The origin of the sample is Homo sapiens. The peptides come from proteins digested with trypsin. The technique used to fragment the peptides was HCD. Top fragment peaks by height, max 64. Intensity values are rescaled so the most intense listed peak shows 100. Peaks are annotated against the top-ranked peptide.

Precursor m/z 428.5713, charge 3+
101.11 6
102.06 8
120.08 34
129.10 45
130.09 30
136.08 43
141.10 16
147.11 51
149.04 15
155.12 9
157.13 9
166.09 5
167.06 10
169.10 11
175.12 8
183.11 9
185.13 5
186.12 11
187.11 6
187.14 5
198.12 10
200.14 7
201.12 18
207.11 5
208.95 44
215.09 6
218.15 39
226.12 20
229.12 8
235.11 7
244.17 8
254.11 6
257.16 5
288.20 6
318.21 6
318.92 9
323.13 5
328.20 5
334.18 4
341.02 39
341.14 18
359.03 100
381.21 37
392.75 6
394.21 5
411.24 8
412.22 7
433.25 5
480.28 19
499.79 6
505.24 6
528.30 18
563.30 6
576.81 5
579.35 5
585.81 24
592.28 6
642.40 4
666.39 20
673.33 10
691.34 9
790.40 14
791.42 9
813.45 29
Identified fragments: {"y1": 147.11, "y2": 218.15, "y3": 381.21, "y4": 480.28, "y5": 579.35, "y6": 666.39, "y7": 813.45, "y8^2": 499.79, "y9^2": 528.30, "y10^2": 585.81, "b2": 229.12, "y1-18": 129.10, "y1-17": 130.09, "y2-18": 200.14, "y10-18^2": 576.81, "a2": 201.12, "int. FSV": 334.18, "int. FSVV": 433.25, "int. DGK(+57.02)F": 505.24, "imm(K)": 101.11, "imm(F)": 120.08, "imm(Y)": 136.08}
Suggested sequence: LDGK(+57.02)FSVVYAK
Confidence: 0.90
Close rivals: none found
Molecular formula: C60H94N14O17
Mass error: -0.1 ppm
Intensity explained: 47%
Protein match: Alpha-2-HS-glycoprotein (AHSG, P02765)
Position in protein: 121-131
Measured neutral mass: 1282.692 Da
Order not shown by the fragments: none